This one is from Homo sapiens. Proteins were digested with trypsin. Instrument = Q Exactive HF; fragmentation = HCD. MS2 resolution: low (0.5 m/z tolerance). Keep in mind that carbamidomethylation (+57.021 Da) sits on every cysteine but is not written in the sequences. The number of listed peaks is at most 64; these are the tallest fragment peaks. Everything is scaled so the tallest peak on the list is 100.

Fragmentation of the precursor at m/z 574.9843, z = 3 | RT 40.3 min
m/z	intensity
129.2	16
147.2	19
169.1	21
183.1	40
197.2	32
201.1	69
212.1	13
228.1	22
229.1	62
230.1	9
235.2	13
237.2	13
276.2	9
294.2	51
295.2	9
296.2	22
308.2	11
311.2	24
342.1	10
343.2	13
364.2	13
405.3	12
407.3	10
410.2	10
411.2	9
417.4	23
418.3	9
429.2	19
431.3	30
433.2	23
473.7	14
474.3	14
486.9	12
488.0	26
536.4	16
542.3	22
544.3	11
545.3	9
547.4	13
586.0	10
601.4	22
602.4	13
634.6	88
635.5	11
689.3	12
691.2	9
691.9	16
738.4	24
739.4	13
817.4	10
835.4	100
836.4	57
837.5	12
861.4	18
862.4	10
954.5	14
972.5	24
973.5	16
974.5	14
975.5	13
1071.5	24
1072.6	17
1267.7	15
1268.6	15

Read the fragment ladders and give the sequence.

The precursor has m/z 574.9843 and charge 3+, which gives a neutral mass of 1721.931 Da.

The y ladder begins at 19.018 (water plus a proton) and is read from the C-terminus:
y1 147.2: +128.2 = K/Q
y2 294.2: +147.0 = F
y3 407.3: +113.1 = L/I
y4 544.3: +137.0 = H
y5 601.4: +57.1 = G
y6 738.4: +137.0 = H
y7 835.4: +97.0 = P
y8 972.5: +137.1 = H
y9 1071.5: +99.0 = V
y11 1267.7: +196.2 = a gap that may be P + V (this step gives no order)
Gap between the last y ion and the whole peptide (MH+): 455.2 = a stretch of undetermined residues

b ions, from the N-terminus, starting at a proton (1.007):
b2 229.1: +228.1 = a gap that may be D + L/I, or E + V, or M + P, or N + N (this step gives no order)
b3 342.1: +113.0 = L/I

b 342.1 plus y 1267.7 differs from the neutral mass plus two protons by 114.1 = N

Reading, N- to C-terminus: (228.1 Da)LN(196.2 Da)VHPHGHLF(K/Q) (unresolved stretches are given as masses). L = Leu or Ile.

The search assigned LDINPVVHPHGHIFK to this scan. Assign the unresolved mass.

228.1 = LD (calculated 228.111)
196.2 = PV (calculated 196.121)
The peptide's calculated mass is 1721.937 Da.

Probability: 99%
Interpreted peaks: 147.2 y1, 201.1 a2, 229.1 b2, 294.2 y2, 342.1 b3, 407.3 y3, 486.9 y8^2, 536.4 y9^2, 544.3 y4, 586.0 y10^2, 601.4 y5, 634.6 y11^2, 738.4 y6, 739.4 y6 M+1, 835.4 y7, 836.4 y7 M+1, 972.5 y8, 973.5 y8 M+1, 1071.5 y9, 1072.6 y9 M+1, 1267.7 y11